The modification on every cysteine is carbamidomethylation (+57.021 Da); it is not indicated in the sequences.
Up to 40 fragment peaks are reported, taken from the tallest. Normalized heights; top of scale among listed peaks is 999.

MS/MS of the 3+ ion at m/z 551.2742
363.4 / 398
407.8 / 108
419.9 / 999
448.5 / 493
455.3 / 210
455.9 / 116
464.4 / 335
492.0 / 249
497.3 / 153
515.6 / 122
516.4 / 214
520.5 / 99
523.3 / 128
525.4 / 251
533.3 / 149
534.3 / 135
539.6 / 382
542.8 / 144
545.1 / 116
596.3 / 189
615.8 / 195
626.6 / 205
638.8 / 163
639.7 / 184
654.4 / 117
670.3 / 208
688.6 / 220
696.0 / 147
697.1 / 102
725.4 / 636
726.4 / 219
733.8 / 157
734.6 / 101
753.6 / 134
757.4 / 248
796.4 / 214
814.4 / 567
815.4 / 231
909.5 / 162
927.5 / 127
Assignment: RPDQVEIGSFNFDK, probability 99%
Modifications: none
Chemical formula: C73H110N20O24
Theoretical neutral mass: 1650.8002 Da
Precursor mass error: +0.4 ppm
Intensity explained: 60%
Cleavages seen: 9 of 13
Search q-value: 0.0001
Protein: Fibronectin type-III domain-containing protein (CGI_10002505, K1PTQ6)
Position in protein: 94-107
Protein's organism: Magallana gigas
Precursor neutral mass: 1650.801 Da
Residues the ladder does not order: R1-Q4, N11-F12
Fragment assignments:
  419.9 b7^2
  725.4 b6
  814.4 y7
  448.5 b8^2
  363.4 b6^2
  464.4 y8^2
  492.0 b9^2
  757.4 y6
  815.4 y7 isotope
  726.4 b6 isotope
  670.3 y5
  596.3 b5
  497.3 b4
  696.0 b12^2
  753.6 b13^2
  523.3 y4
  927.5 y8
  407.8 y7^2

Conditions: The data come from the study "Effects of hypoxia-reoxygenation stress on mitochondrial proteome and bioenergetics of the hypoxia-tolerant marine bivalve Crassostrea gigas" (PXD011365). The biological material was derived from Magallana gigas. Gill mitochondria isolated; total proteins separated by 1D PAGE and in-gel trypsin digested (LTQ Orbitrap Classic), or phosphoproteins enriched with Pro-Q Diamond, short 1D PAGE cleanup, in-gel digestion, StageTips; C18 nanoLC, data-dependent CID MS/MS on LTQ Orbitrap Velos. Sample conditions: material: gill mitochondria; extract: phosphoprotein-enriched mitochondrial proteins. The proteins had been digested by trypsin. Fragmentation by CID. Fragment tolerance: 0.5 m/z.